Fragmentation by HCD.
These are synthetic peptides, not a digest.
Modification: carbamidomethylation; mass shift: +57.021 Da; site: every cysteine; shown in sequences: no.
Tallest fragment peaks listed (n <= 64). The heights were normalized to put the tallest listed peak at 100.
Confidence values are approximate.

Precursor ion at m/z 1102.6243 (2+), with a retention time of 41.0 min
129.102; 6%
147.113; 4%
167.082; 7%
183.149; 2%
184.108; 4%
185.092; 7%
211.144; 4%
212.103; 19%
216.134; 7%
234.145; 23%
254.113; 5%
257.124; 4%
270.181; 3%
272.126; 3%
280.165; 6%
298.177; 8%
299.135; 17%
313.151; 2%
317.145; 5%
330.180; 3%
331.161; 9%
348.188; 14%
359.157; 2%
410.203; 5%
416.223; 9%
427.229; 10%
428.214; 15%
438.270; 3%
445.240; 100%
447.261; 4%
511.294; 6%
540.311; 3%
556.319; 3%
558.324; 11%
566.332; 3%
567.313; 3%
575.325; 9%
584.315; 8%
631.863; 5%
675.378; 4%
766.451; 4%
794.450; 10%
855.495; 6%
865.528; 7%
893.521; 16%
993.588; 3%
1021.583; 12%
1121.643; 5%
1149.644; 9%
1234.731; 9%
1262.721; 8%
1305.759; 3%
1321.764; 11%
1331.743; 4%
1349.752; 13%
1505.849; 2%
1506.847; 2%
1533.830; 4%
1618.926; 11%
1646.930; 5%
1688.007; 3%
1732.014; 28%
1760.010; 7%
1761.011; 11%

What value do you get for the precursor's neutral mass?
2203.234 Da, obtained as 2 × (m/z − 1.00728).

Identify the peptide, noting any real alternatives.
TASRPAPLVQQLSPSLLPNSK
Reliability: almost certain, 99%

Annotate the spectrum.
129.102 → y(1)-H2O
147.113 → y(1)
167.082 → int SP-H2O
183.149 → int PL-CO
184.108 → int PN-CO
185.092 → int SP
211.144 → int PL
212.103 → int PN
216.134 → y(2)-H2O
234.145 → y(2)
254.113 → int SPS-H2O
257.124 → int QQ
272.126 → int SPS
280.165 → int LSP-H2O
298.177 → int LSP
299.135 → int PNS
330.180 → y(3)-H2O
331.161 → y(3)-NH3
348.188 → y(3)
416.223 → b(4)
427.229 → y(4)-H2O
428.214 → y(4)-NH3
438.270 → int PLVQ
445.240 → y(4)
511.294 → b(10)^2+
540.311 → y(5)-H2O
556.319 → a(6)
558.324 → y(5)
566.332 → int PLVQQ
575.325 → b(11)^2+
584.315 → b(6)
631.863 → b(12)^2+
675.378 → b(13)^2+
794.450 → b(8)
855.495 → y(8)
865.528 → a(9)
893.521 → b(9)
993.588 → a(10)
1021.583 → b(10)
1121.643 → a(11)
1149.644 → b(11)
1234.731 → a(12)
1262.721 → b(12)
1321.764 → a(13)
1331.743 → b(13)-H2O
1349.752 → b(13)
1505.849 → a(15)
1506.847 → y(14)-NH3
1533.830 → b(15)
1618.926 → a(16)
1646.930 → b(16)
1732.014 → a(17)
1760.010 → b(17)
1761.011 → b(17) isotope

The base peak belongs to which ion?
At m/z 445.240: y(4), corresponding to the last 4 residues (PNSK), charge 1+.

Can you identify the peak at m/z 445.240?
m/z 445.240 is assigned as y(4), that is, the last 4 residues (PNSK), charge 1+.

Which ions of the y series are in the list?
y1, y2, y3, y4, y5 and y8.